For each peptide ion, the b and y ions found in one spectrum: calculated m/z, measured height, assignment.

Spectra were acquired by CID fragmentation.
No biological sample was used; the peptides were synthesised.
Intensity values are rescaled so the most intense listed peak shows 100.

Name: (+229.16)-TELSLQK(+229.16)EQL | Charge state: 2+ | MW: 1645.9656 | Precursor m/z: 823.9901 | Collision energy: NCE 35
[331.218,5.00] = b1
[460.260,27.00] = b2
[573.345,18.01] = b3
[629.892,30.00] = b7(2+)
[658.885,1.00] = y9(2+)
[660.377,18.01] = b4
[694.414,70.02] = b8(2+)
[746.461,22.00] = y4
[758.443,100.00] = b9(2+)
[773.461,12.00] = b5
[874.520,17.00] = y5
[901.519,18.01] = b6
[987.604,18.01] = y6
[1074.636,36.01] = y7
[1187.720,28.00] = y8
[1258.777,2.00] = b7
[1316.762,13.00] = y9
[1387.820,3.00] = b8

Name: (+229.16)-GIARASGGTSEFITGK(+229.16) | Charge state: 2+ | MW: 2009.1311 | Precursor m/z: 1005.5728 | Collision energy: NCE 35
[376.276,61.52] = y1
[400.276,19.23] = b2
[433.297,57.71] = y2
[471.313,15.38] = b3
[534.345,100.00] = y3
[544.307,15.38] = b10(2+)
[608.828,19.23] = b11(2+)
[627.414,26.93] = b4
[647.429,38.45] = y4
[656.851,3.85] = y11(2+)
[682.362,34.62] = b12(2+)
[698.451,7.69] = b5
[738.904,19.23] = b13(2+)
[770.420,11.54] = y13(2+)
[785.483,19.23] = b6
[789.428,11.54] = b14(2+)
[794.497,92.29] = y5
[805.939,11.54] = y14(2+)
[817.939,23.07] = b15(2+)
[842.505,15.38] = b7
[862.481,23.07] = y15(2+)
[899.526,7.69] = b8
[923.540,34.62] = y6
[1010.572,3.85] = y7
[1087.606,15.38] = b10
[1111.620,11.54] = y8
[1168.641,11.54] = y9
[1216.648,80.76] = b11
[1225.663,26.93] = y10
[1312.695,23.07] = y11
[1363.717,34.62] = b12
[1383.732,53.86] = y12
[1476.801,57.71] = b13
[1539.833,11.54] = y13
[1577.849,30.76] = b14
[1610.870,7.69] = y14
[1634.870,38.45] = b15
[1723.954,3.85] = y15

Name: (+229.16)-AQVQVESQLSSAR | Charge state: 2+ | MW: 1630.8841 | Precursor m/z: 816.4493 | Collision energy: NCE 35
[301.207,33.01] = b1
[333.188,5.00] = y3
[420.220,15.00] = y4
[429.266,72.02] = b2
[528.334,49.00] = b3
[533.304,10.00] = y5
[656.393,75.00] = b4
[661.363,9.00] = y6
[666.349,1.00] = y12(2+)
[748.395,100.00] = y7
[755.461,56.98] = b5
[877.437,54.98] = y8
[884.504,79.00] = b6
[971.536,16.00] = b7
[976.506,45.00] = y9
[1099.594,30.00] = b8
[1104.564,75.00] = y10
[1203.633,60.01] = y11
[1212.679,28.00] = b9
[1299.711,13.00] = b10
[1331.691,45.00] = y12
[1386.743,3.00] = b11
[1457.780,10.00] = b12

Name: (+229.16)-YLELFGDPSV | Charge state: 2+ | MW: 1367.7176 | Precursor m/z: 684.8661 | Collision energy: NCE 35
[205.118,1.00] = y2
[302.171,49.00] = y3
[417.198,4.00] = y4
[474.219,14.00] = y5
[506.318,2.00] = b2
[621.288,14.00] = y6
[635.360,18.99] = b3
[734.372,5.00] = y7
[748.444,16.00] = b4
[863.415,2.00] = y8
[895.513,29.00] = b5
[952.534,6.00] = b6
[1067.561,100.00] = b7

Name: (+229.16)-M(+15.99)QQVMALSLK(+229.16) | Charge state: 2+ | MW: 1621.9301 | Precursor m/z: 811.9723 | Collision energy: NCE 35
[376.276,93.41] = y1
[377.206,26.37] = b1
[489.360,57.13] = y2
[495.815,3.30] = y7(2+)
[505.264,9.89] = b2
[559.844,6.59] = y8(2+)
[576.392,100.00] = y3
[633.323,21.97] = b3
[689.476,51.66] = y4
[732.391,40.65] = b4
[760.513,59.33] = y5
[863.432,26.37] = b5
[891.553,90.09] = y6
[934.469,27.47] = b6
[990.622,31.86] = y7
[1047.553,31.86] = b7
[1118.681,26.37] = y8
[1134.585,47.24] = b8
[1246.739,36.25] = y9
[1247.669,45.04] = b9

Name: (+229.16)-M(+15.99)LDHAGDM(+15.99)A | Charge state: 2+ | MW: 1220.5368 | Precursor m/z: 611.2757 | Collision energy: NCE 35
[237.090,8.00] = y2
[352.117,3.00] = y3
[371.691,5.00] = b4(2+)
[377.206,2.00] = b1
[407.210,5.00] = b5(2+)
[409.139,7.00] = y4
[435.721,4.00] = b6(2+)
[480.176,22.00] = y5
[490.290,3.00] = b2
[493.234,68.99] = b7(2+)
[566.752,100.00] = b8(2+)
[605.317,11.00] = b3
[617.235,4.00] = y6
[732.262,2.00] = y7
[742.376,33.01] = b4
[813.413,23.00] = b5
[845.346,1.00] = y8
[870.434,5.00] = b6
[985.461,14.00] = b7

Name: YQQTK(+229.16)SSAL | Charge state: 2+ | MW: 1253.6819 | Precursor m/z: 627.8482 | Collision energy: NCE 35
[203.139,2.00] = y2
[290.171,2.00] = y3
[292.129,16.00] = b2
[377.203,11.00] = y4
[418.258,2.00] = y6(2+)
[420.188,7.00] = b3
[439.750,8.00] = b5(2+)
[482.287,27.00] = y7(2+)
[483.266,6.00] = b6(2+)
[521.235,6.00] = b4
[526.782,32.01] = b7(2+)
[546.317,9.00] = y8(2+)
[562.301,100.00] = b8(2+)
[734.461,9.00] = y5
[835.509,21.00] = y6
[878.493,26.00] = b5
[963.567,27.00] = y7
[965.525,8.00] = b6
[1052.557,1.00] = b7

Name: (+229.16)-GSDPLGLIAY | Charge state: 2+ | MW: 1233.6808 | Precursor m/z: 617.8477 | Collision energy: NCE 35
[253.118,21.06] = y2
[366.202,26.32] = y3
[536.308,5.27] = y5
[699.387,5.27] = b5
[756.409,10.53] = b6
[869.493,100.00] = b7
[982.577,52.63] = b8
[1053.614,10.53] = b9